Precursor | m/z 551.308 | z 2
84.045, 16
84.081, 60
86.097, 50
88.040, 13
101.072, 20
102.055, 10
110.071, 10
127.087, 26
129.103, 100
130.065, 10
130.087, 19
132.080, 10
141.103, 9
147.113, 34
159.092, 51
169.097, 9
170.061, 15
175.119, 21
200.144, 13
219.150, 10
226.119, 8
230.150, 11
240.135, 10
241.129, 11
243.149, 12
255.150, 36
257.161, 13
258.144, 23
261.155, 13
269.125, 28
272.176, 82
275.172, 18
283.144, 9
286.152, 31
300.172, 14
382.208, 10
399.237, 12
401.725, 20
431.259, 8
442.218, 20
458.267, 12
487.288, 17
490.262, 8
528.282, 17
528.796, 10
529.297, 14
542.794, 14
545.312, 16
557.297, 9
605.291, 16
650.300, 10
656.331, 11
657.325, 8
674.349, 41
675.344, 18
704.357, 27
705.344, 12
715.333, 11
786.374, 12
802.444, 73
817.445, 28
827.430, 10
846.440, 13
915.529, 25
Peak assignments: 147.113 y1; 275.172 y2; 431.259 y4; 674.349 y6; 802.444 y7; 401.725 y7++; 915.529 y8; 458.267 y8++; 300.172 b2; 129.103 y1-H2O; 130.087 y1-NH3; 257.161 y2-H2O; 258.144 y2-NH3; 528.282 y5-NH3; 657.325 y6-NH3; 272.176 a2; 542.794 parent-NH3++; 84.045 imm. E-H2O; 84.081 imm. K-NH3; 86.097 imm. L/I; 101.072 imm. Q; 102.055 imm. E; 159.092 imm. W
Proposed sequence: WLKENGVQK - 99%
PTMs: none
Theoretical neutral mass: 1100.5978 Da
Cleavages seen: 6 of 8
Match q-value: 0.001
Observed mass: 1100.601 Da
Order not fixed by the main ion series: E4-N5, G6-V7

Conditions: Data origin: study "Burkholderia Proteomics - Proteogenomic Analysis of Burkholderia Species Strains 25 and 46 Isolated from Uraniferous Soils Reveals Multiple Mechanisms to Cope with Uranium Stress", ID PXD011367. This sample is of Burkholderia sp. H5.7(2011) origin. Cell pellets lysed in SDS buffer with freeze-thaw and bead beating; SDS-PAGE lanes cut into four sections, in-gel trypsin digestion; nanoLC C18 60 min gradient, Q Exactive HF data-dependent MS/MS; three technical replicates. The sample: strain: SRS-46; genome: SAMN08567954; material: cells; treatment: untreated (no uranium); dose: 0 µM uranium; time: 1 day; medium: 4 M medium with 0.04% yeast extract. Enzymatic digestion was performed using trypsin.